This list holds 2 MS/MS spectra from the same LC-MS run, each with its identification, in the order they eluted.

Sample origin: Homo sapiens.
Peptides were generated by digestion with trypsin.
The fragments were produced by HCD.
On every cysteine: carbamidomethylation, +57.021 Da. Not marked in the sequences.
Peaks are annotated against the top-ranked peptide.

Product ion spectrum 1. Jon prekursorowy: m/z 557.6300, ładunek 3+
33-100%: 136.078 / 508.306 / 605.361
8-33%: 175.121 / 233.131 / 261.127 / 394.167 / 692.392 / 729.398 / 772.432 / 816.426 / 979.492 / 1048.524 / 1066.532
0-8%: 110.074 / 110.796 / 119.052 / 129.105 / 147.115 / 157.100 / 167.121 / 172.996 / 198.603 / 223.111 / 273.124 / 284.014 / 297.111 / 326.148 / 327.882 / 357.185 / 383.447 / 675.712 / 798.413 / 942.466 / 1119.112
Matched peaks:
605.361  y5
136.078  imm(Y)
508.306  y4
692.392  y6
175.121  y1
1048.524  b9-H2O
1066.532  b9
816.426  b7
729.398  b6
979.492  b8
798.413  b7-H2O
110.074  imm(H)
Best candidate: KRLESDSYSPPHVR
Conf.: probable, 90%
Monoisotopic mass: 1669.8536 Da
Mass error: +8.7 ppm
Cleavages seen: 6 of 13
Protein: Ral GTPase-activating protein subunit beta (RALGAPB, Q86X10)
Protein's organism: Homo sapiens

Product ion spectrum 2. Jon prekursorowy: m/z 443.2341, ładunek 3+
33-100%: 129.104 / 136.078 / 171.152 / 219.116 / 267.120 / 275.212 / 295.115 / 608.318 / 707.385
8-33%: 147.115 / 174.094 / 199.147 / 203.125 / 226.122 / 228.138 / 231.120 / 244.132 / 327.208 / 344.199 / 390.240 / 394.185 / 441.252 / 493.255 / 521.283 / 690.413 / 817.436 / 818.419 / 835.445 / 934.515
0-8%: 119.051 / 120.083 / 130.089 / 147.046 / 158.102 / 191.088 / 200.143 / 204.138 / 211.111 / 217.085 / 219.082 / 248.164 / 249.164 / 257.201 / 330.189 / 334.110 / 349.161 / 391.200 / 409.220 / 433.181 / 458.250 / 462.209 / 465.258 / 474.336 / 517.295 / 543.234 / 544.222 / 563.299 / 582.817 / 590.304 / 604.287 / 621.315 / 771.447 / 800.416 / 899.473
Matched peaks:
136.078  imm(Y)
267.120  a2
608.318  y5
275.212  y2
295.115  b2
707.385  y6
129.104  y1-H2O
171.152  internal VV-CO
835.445  y7
203.125  internal MV-CO
394.185  b3
818.419  y7-NH3
934.515  y8
228.138  internal VQ
244.132  internal DK
231.120  internal MV
327.208  internal VVQ
390.240  y3
493.255  b4
199.147  internal VV
521.283  y4
147.115  y1
817.436  y7-H2O
334.110  internal SMD
130.089  y1-NH3
433.181  internal VSMD
257.201  y2-H2O
409.220  y7-H2O²⁺
590.304  y5-H2O
621.315  b5
604.287  b5-NH3
200.143  internal VQ-CO
219.082  internal SM
458.250  internal MVVQ
517.295  y9²⁺
191.088  internal SM-CO
582.817  y10²⁺
330.189  internal MVV
462.209  internal SMDK
465.258  a4
Best candidate: YMVVQVSMDKK
Conf.: confident, 99%
Monoisotopic mass: 1326.6676 Da
Mass error: +9.7 ppm
Cleavages seen: 10 of 10
Protein: Ral GTPase-activating protein subunit alpha-1 (RALGAPA1, Q6GYQ0)
Protein's organism: Homo sapiens